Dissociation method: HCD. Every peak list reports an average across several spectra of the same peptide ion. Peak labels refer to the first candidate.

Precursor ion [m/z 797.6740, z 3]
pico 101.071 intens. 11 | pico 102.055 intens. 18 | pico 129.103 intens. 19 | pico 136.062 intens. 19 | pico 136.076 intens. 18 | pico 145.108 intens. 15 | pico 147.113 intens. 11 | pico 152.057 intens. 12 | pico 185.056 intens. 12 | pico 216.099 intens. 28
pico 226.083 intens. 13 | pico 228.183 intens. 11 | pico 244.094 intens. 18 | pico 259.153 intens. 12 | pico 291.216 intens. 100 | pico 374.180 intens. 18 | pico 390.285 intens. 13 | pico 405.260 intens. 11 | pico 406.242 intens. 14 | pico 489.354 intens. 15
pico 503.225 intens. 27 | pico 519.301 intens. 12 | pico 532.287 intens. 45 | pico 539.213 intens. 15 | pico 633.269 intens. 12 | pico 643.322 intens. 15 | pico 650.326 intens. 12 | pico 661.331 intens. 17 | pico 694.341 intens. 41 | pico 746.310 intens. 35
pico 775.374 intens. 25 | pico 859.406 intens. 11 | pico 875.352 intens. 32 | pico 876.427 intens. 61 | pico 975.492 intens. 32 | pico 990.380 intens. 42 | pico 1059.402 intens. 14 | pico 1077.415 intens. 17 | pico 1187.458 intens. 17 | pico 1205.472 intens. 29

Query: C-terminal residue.
Lysine, symbol K.

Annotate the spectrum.
101.071 imm(Q); 102.055 imm(E); 145.108 whole tag; 216.099 int. SQ; 226.083 int. EN-H2O; 244.094 int. EN; 259.153 b(1); 291.216 y(1); 374.180 b(2); 406.242 y(2); 503.225 b(3); 532.287 y(4)-H3PO4; 661.331 y(5)-H3PO4; 746.310 b(5); 775.374 y(6)-H3PO4; 875.352 b(6); 876.427 y(7)-H3PO4; 975.492 y(8)-H3PO4; 990.380 b(7); 1059.402 b(8)-H2O; 1077.415 b(8); 1187.458 b(9)-H2O; 1205.472 b(9)

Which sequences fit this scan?
[iTRAQ4plex]-NDEENEDSQLVTNEGS[Phospho]DK[iTRAQ4plex] - high